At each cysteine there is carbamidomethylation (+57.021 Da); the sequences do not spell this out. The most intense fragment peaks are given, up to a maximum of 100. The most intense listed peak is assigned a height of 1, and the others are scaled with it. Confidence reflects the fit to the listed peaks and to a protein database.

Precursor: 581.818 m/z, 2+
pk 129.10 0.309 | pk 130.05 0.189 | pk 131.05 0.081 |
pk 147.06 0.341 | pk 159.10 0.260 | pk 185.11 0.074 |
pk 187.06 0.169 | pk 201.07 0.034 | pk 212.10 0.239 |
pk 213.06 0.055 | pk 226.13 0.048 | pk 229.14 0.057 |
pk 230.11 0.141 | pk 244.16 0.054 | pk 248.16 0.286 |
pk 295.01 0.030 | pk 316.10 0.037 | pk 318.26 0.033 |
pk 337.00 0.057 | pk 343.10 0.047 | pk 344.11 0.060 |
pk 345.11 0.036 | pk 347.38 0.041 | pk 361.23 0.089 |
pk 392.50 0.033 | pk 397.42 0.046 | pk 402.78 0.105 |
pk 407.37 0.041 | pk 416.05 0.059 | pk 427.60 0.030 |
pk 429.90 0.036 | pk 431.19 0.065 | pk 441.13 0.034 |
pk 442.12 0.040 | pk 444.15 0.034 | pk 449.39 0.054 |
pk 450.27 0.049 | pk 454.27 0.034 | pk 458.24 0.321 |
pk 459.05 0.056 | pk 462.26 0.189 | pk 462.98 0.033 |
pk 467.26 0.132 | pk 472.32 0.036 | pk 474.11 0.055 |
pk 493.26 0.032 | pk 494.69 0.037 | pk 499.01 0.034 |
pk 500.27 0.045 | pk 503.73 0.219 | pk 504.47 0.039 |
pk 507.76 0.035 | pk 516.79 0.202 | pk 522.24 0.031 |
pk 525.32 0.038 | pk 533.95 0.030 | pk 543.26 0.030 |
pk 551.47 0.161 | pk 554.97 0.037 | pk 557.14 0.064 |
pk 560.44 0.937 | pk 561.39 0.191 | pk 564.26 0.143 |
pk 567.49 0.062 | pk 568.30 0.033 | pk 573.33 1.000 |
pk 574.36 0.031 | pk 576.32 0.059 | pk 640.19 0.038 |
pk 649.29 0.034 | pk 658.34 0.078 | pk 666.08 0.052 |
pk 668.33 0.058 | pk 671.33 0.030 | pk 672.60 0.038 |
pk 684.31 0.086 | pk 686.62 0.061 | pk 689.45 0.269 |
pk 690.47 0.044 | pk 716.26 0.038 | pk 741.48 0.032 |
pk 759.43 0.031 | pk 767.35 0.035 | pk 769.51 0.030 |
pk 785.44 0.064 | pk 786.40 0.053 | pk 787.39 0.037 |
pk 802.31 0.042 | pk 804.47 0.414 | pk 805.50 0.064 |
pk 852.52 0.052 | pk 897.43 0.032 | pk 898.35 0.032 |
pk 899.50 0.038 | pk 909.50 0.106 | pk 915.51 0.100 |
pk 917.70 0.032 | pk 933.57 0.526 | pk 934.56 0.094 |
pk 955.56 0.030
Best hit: (+43.01)-SVEDKVTLTK, highly likely, 90%
Mods: carbamylation on the N-terminus
Bond coverage: 9 of 9
Peaks accounted for: 129.10 = y1-H2O | 131.05 = b1 | 147.06 = y1 | 212.10 = b2-H2O | 230.11 = b2 | 248.16 = y2 | 361.23 = y3 | 402.78 = y7^2 | 458.24 = b8^2 or y8-H2O^2 | 462.26 = y4 | 467.26 = y8^2 | 474.11 = b4 | 516.79 = y9^2 | 561.39 = y5 | 684.31 = b6-NH3 | 689.45 = y6 | 690.47 = y6 isotope | 785.44 = b7-NH3 | 802.31 = b7 | 804.47 = y7 | 805.50 = y7 isotope | 897.43 = b8-H2O | 915.51 = b8 | 933.57 = y8 | 934.56 = y8 isotope

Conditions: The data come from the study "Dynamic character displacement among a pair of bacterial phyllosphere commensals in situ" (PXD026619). Species listed for the study: Rhizobium sp. Leaf68 and Sphingomonas sp. Leaf257. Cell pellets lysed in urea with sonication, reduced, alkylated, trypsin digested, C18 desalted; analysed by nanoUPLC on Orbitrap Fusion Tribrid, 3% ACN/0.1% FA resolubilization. The proteins had been digested by trypsin. MS instrument: Orbitrap Fusion | fragmentation: HCD. Fragment masses are of low resolution, good to about 0.5 m/z.